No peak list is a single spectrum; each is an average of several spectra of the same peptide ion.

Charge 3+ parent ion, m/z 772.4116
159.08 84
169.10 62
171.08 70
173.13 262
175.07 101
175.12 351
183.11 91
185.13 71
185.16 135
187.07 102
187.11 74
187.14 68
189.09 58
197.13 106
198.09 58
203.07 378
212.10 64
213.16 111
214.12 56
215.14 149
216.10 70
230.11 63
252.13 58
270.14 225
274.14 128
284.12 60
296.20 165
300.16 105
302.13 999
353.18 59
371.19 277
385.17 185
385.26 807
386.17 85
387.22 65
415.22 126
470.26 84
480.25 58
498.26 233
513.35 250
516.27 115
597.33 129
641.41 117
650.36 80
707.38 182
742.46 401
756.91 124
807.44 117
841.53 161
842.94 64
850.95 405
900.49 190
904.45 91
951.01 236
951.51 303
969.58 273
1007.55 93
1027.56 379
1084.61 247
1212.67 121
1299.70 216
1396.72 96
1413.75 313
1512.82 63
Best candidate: SDVLTVSTVNSQDQVTQKPLR, 0.99
PTMs: none
Bonds covered: 18 of 20
Protein: DNA-binding protein Fis (fis, P0A6R3)
Protein positions: 8-28
Species: Escherichia coli
Residues whose order the peaks leave open: S1-D2, P19-L20
Peak assignments: 302.13 -> b3, 385.26 -> y3, 850.95 -> y15 2+, 742.46 -> y6, 203.07 -> b2, 175.12 -> y1, 1413.75 -> y12, 951.51 -> y17 2+ isotope, 969.58 -> y8, 513.35 -> y4, 1084.61 -> y9, 951.01 -> y17 2+, 498.26 -> b5-H2O, 1299.70 -> y11, 900.49 -> y16 2+, 707.38 -> y12 2+, 841.53 -> y7, 215.14 -> LT internal, 185.16 -> VL-CO internal, 597.33 -> b6-H2O, 274.14 -> a3, 415.22 -> b4, 756.91 -> y13 2+, 1212.67 -> y10, 641.41 -> y5, 807.44 -> y14 2+, 516.27 -> b5, 213.16 -> VL internal, 197.13 -> LT-H2O internal, 175.07 -> a2, 1396.72 -> y12-NH3, 1007.55 -> y18 2+, 650.36 -> y11 2+, 187.11 -> VS internal, 171.08 -> ST-H2O internal, 216.10 -> SQ internal, 187.14 -> LT-CO internal, 387.22 -> a4, 212.10 -> TQ-H2O internal, 230.11 -> TQ internal, 1512.82 -> y13, 169.10 -> VS-H2O internal, 284.12 -> b3-H2O, 189.09 -> ST internal, 198.09 -> SQ-H2O internal, 214.12 -> VN internal

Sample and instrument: The biological source of the sample is Escherichia coli. Fragmented using HCD.